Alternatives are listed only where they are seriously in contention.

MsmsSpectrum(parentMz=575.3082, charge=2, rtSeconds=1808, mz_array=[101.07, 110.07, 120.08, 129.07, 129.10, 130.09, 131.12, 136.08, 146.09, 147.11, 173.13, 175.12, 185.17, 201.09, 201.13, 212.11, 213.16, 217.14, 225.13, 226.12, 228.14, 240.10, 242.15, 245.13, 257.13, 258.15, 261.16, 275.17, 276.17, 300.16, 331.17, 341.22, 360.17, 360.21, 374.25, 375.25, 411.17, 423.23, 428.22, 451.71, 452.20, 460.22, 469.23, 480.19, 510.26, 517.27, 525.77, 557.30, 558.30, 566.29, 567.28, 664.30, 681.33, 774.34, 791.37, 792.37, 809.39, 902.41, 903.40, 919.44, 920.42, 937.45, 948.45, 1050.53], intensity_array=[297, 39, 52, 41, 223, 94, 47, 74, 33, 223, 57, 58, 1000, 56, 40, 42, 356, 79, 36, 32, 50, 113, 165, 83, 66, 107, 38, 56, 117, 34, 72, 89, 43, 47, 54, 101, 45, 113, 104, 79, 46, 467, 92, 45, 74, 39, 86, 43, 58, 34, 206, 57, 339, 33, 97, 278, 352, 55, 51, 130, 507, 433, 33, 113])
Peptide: VLQQNGSFEK (prob. 99%)
PTMs: none
Chemical formula: C50H80N14O17
Error: +16.7 ppm
Explained intensity: 74%
Measured neutral mass: 1148.602 Da
Interpreted peaks:
185.17  a(2)
920.42  y(8)-NH3
460.22  y(8)-H2O 2+
937.45  y(8)
213.16  b(2)
809.39  y(7)
681.33  y(6)
101.07  immonium Q
792.37  y(7)-NH3
129.10  y(1)-H2O
147.11  y(1)
567.28  y(5)
242.15  internal-LQ
919.44  y(8)-H2O
423.23  y(3)
1050.53  y(9)
258.15  y(2)-H2O
791.37  y(7)-H2O
130.09  y(1)-NH3
469.23  y(8) 2+
341.22  b(3)
525.77  y(9) 2+
510.26  y(4)
257.13  internal-QQ
664.30  y(6)-NH3
120.08  immonium F

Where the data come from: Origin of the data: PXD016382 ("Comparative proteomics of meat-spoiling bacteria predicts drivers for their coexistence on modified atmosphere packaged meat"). Sample conditions: material: bacterial cells; medium: meat simulation medium; time: exponential growth phase. Cleaved with trypsin. Instrument used: Q Exactive HF-X. Fragmentation used: HCD.